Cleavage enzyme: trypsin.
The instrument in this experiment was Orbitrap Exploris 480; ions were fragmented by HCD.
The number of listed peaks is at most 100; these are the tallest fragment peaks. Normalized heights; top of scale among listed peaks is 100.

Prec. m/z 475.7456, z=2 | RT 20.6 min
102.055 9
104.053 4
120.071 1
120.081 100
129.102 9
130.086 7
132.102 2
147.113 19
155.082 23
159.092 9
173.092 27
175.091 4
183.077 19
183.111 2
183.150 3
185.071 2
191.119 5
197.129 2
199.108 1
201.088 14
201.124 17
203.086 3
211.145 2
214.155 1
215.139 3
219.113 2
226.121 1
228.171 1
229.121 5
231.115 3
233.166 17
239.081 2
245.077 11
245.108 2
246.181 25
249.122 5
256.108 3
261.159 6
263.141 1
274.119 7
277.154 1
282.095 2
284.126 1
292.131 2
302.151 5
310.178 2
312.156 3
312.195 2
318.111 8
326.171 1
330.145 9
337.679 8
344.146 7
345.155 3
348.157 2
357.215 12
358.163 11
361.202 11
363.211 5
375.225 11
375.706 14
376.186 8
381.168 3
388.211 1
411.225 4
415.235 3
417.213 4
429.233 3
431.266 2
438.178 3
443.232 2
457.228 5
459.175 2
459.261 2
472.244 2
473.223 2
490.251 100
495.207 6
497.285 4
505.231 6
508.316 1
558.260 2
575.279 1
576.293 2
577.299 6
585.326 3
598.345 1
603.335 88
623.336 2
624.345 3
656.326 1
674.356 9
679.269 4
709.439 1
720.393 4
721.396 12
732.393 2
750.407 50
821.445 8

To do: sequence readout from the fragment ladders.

The precursor has m/z 475.7456 and charge 2+, which gives a neutral mass of 949.477 Da.

y ions: C-terminus first, starting mass water plus a proton (19.018):
y1 147.113: +128.095 = K
y2 246.181: +99.068 = V
y3 375.225: +129.044 = E
y4 490.251: +115.026 = D
y5 603.335: +113.084 = L/I
y6 750.407: +147.072 = F
y7 821.445: +71.038 = A
From the last y ion to the intact peptide (MH+): 129.04 = E

In the b series, reading runs from the N-terminus and begins at a proton (1.007):
b2 201.088: +200.081 = perhaps A + E, or C + P (order unknown)
b3 348.157: +147.069 = F

The peptide comes out as EAFLDEVK, calculated mass 949.476 Da. Caveat: nothing in these steps tells L from I.

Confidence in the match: high
Peak labels: F immonium = 120.081 | y4+ = 490.251 | y5+ = 603.335 | y6+ = 750.407 | a2+ = 173.092 | y2+ = 246.181 | y1+ = 147.113 | b2-H2O+ = 183.077 | internal-FL-CO = 233.166 | b2+ = 201.088 | y6++ = 375.706 | y3-H2O+ = 357.215 | internal-DE = 245.077 | y3+ = 375.225 | internal-LDE = 358.163 | b3-H2O+ = 330.145 | a1+ = 102.055 | y1-H2O+ = 129.102 | y7+ = 821.445 | internal-FLD = 376.186 | y1-NH3+ = 130.086 | internal-DEV = 344.146 | internal-FL = 261.159 | internal-FLDE = 505.231 | internal-AF-CO = 191.119 | internal-LDEV = 457.228 | y7++ = 411.225 | y5-H2O+ = 585.326 | y4-H2O+ = 472.244 | b5-H2O+ = 558.260 | b4-H2O+ = 443.232 | y4-NH3+ = 473.223 | b3+ = 348.157 | y6-H2O+ = 732.393 | internal-AF = 219.113 | y2-H2O+ = 228.171